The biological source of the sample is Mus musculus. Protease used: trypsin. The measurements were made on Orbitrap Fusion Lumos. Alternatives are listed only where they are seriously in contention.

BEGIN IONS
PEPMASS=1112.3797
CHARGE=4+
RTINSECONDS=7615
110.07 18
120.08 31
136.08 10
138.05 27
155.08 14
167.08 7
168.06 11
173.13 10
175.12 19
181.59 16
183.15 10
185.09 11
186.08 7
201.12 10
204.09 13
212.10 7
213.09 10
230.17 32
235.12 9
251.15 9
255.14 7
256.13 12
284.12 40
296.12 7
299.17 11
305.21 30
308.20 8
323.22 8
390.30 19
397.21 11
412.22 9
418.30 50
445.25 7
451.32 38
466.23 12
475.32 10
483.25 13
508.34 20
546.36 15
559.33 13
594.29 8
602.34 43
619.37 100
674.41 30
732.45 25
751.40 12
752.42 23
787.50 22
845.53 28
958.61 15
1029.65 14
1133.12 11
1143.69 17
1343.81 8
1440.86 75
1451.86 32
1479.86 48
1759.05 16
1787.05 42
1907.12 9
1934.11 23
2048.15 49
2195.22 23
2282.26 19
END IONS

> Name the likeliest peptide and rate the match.
(tmtpro)-LGAQLPNDRPLPPLFNFSPGELSIQPSLNAILIPPHLR, 99%

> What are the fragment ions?
110.07 = imm. H, 120.08 = imm. F, 155.08 = int(PG), 167.08 = int(SP-H2O), 173.13 = int(LS-CO), 175.12 = y1, 185.09 = int(SP), 201.12 = int(LS), 212.10 = int(PN), 235.12 = int(PH), 251.15 = int(HL), 284.12 = int(PGE), 299.17 = int(LNA), 305.21 = whole tag, 308.20 = int(PLP), 390.30 = a1, 397.21 = int(PGEL), 412.22 = int(PSLN), 418.30 = b1, 445.25 = int(IPPH), 475.32 = b2, 483.25 = int(PSLNA), 546.36 = b3, 602.34 = y5-NH3, 619.37 = y5, 674.41 = b4, 732.45 = y6, 787.50 = b5, 845.53 = y7, 958.61 = y8, 1029.65 = y9, 1133.12 = b18-NH3²⁺, 1143.69 = y10, 1343.81 = y12, 1440.86 = y13, 1451.86 = a11, 1479.86 = b11, 1759.05 = a14, 1787.05 = b14, 1934.11 = b15, 2048.15 = b16, 2195.22 = b17, 2282.26 = b18